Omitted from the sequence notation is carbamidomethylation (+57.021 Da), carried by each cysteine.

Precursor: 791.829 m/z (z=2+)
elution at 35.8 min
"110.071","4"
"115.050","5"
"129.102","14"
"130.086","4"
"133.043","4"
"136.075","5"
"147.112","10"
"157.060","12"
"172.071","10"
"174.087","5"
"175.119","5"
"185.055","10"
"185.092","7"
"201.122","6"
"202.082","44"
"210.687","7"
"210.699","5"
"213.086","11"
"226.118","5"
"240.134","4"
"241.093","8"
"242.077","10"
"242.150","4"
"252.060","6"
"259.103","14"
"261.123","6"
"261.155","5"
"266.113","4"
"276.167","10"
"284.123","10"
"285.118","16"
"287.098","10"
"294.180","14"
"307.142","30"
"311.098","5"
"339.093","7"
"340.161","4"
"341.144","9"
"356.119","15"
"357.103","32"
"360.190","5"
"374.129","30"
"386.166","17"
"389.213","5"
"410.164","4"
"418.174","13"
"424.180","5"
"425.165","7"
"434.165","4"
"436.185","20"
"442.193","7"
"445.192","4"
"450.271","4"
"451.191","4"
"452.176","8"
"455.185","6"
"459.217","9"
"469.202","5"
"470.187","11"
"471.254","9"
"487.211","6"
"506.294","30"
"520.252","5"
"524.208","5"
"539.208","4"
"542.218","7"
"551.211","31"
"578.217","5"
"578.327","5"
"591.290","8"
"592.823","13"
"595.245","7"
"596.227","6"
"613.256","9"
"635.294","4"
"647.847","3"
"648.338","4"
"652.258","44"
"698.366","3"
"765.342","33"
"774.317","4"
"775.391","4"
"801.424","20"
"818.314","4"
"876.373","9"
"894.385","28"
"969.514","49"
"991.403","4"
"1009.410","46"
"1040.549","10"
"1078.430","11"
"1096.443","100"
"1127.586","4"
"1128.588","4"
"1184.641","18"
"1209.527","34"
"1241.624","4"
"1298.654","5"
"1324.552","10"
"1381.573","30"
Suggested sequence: SNGDLSDELTDECK (99%)
Theoretical neutral mass: 1581.6464 Da
Intensity explained: 59%
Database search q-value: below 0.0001
Protein: Fascin (LOC116297236, A0A6P8I187)
Position in protein: 185-198
Matched peaks: y1-H2O at 129.102; y1-NH3 at 130.086; immonium C(cam) at 133.043; y1 at 147.112; int(NG) at 172.071; a2 at 174.087; b2-NH3 at 185.055; int(LS) at 201.122; b2 at 202.082; b3-H2O at 241.093; b3-NH3 at 242.077; b3 at 259.103; int(NGD) at 287.098; y2 at 307.142; b4-H2O at 356.119; b4-NH3 at 357.103; b4 at 374.129; y3-H2O at 418.174; y3 at 436.185; int(LSDE) at 445.192; a5 at 459.217; b5-H2O at 469.202; b5-NH3 at 470.187; b5 at 487.211; y4 at 551.211; y5 at 652.258; y6 at 765.342; b8 at 818.314; y7-H2O at 876.373; y7 at 894.385; y8-H2O at 991.403; y8 at 1009.410; y9-H2O at 1078.430; y9 at 1096.443; y10 at 1209.527; y11 at 1324.552; y12 at 1381.573

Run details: Source organism: Actinia fragacea. Sample details: material: nematocysts; extract: SDT buffer protein extract, trypsin digest. Proteolytic enzyme: trypsin. Spectra from Q Exactive HF.